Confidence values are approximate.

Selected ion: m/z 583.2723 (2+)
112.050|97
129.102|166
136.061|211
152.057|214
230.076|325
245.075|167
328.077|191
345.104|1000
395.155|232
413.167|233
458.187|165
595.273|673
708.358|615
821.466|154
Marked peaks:
595.273	y5
708.358	y6
230.076	b2
345.104	b3
458.187	b4
245.075	y2-H2O
328.077	b3-NH3
Candidate peptides:
1. DNDILGKFED (fairly high, 90%)
PTMs: none | Molecular formula: C50H76N12O20 | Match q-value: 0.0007 | Species: Exaiptasia diaphana | Order not fixed by the main ion series: D1-N2, G6-D10

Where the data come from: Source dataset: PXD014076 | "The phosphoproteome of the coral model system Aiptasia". Sample species: Exaiptasia diaphana. Phosphoproteomics of the sea anemone Aiptasia comparing aposymbiotic (symbiont-free) and symbiotic anemones. The sample: material: whole anemones; extract: TiO2 phosphopeptide enrichment after high pH fractionation. The protease here was trypsin. Peaks come from MaxQuant's processed lists, in which most multiply charged fragments are given as 1+.